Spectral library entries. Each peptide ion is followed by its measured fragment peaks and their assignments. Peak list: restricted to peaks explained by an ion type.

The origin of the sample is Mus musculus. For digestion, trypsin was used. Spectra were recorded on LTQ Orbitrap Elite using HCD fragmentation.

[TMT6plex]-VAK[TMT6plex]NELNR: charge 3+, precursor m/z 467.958
* 102.055:91 Imm-E
* 112.087:100 Imm-R-NH3
* 158.092:59 y1-NH3
* 175.119:391 y1
* 230.171:999 whole tag
* 272.137:57 y2-NH3
* 301.244:80 a1
* 329.239:84 b1
* 379.275:59 b3++
* 402.247:70 y3
* 436.291:109 b4++
* 500.814:162 b5++
* 537.315:69 y7++
* 537.821:72 y7++ isotope
Assignment confidence: 0.98

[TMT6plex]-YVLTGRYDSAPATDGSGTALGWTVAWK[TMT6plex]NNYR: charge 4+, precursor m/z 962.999
* 136.076:181 Imm-Y
* 159.092:461 Imm-W
* 169.097:122 int AP
* 175.119:221 y1
* 230.171:759 whole tag
* 338.182:85 y2
* 365.239:134 a1
* 385.173:77 int PATD
* 393.234:239 b1
* 435.199:90 y3-NH3
* 452.226:999 y3
* 492.304:203 b2
* 599.327:359 b8++
* 605.385:165 b3
* 642.848:89 b9++
* 678.363:250 b10++
* 762.405:149 b12++
* 812.932:124 b13++
* 870.448:329 b14++
* 898.953:78 b15++
* 902.529:91 b6-NH3
* 970.983:134 b17++
* 1021.508:139 b18++
* 1057.030:153 b19++
* 1113.559:80 b20++
* 1180.637:93 y7
* 1624.848:164 b13
Assignment confidence: 0.99

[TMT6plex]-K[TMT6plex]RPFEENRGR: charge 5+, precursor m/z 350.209
* 102.055:351 Imm-E
* 112.087:419 Imm-R-NH3
* 120.081:435 Imm-F
* 158.093:128 y1-NH3
* 175.119:322 y1
* 230.171:531 whole tag
* 232.141:709 y2
* 243.133:221 y4-NH3++
* 251.646:999 y4++
* 294.218:306 b1++
* 316.168:323 y5++
* 363.756:789 b2-NH3++
* 371.215:158 y3-NH3
* 371.683:225 y6-H2O++
* 380.688:553 y6++
* 454.222:572 y7++
* 485.260:207 y4-NH3
* 502.750:606 y8++
* 614.301:130 y5-NH3
* 743.345:139 y6-NH3
Assignment confidence: 0.99